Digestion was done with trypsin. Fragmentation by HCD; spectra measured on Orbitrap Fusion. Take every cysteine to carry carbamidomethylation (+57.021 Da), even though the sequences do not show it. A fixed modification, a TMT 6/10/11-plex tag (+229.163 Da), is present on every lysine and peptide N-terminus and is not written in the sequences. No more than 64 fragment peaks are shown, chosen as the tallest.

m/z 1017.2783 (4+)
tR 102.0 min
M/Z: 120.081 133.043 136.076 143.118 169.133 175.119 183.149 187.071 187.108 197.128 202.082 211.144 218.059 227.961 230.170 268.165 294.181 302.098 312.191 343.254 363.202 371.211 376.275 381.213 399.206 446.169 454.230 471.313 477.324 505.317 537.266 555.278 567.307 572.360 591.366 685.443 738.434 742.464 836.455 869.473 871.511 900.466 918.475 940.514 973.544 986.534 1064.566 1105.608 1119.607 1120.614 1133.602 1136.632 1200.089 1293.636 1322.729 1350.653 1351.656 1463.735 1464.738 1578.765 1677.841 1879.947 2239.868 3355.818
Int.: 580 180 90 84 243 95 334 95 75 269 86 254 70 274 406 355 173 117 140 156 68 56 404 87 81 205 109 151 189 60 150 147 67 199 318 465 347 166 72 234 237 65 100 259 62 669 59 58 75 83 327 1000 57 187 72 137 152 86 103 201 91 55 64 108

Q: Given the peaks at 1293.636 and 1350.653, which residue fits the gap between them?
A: Spacing 57.017 -> glycine (G), residue mass 57.021.

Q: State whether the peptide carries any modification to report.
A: No reportable modification.

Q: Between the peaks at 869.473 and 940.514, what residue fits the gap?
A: With a residue mass of 71.037, alanine (A) matches the gap of 71.041.

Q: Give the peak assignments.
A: 376.275 is y_1, 477.324 is y_2, 591.366 is y_3, 738.434 is y_4, 869.473 is y_5, 940.514 is y_6, 1136.632 is y_8, 1322.729 is y_10, 343.254 is b_1, 471.313 is b_2, 572.360 is b_3, 685.443 is b_4, 742.464 is b_5, 871.511 is b_6, 986.534 is b_7, 1133.602 is b_8, 1293.636 is b_9, 1350.653 is b_10, 1463.735 is b_11, 1578.765 is b_12, 1677.841 is b_13, 1119.607 is y_8-NH3, 1105.608 is a_8, 169.133 is internal VP-CO, 183.149 is internal PL-CO, 187.071 is internal GE, 187.108 is internal SV, 197.128 is internal VP, 202.082 is internal NS, 211.144 is internal PL, 218.059 is internal CG, 268.165 is internal PLG, 294.181 is internal TPI-H2O, 302.098 is internal GED, 312.191 is internal TPI, 399.206 is internal PVAM, 446.169 is internal CGLD, 454.230 is internal PLGGE, 555.278 is internal PLGGET, 120.081 is Imm-F, 133.043 is Imm-C(cam), 230.170 is cleaved tag, 1120.614 is y_8-NH3 M+1, 1351.656 is b_10 M+1, 1464.738 is b_11 M+1

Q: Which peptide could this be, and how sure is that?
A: LQTIGEDFCGLDVNSPLGGETPITSVPVAMFNTK
Probability: 99%
Alternatives: none in contention

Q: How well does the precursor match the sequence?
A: The mass error is -0.1 ppm, as the calculated m/z is 1017.2784.

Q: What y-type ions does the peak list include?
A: y1, y2, y3, y4, y5, y6, y8 and y10.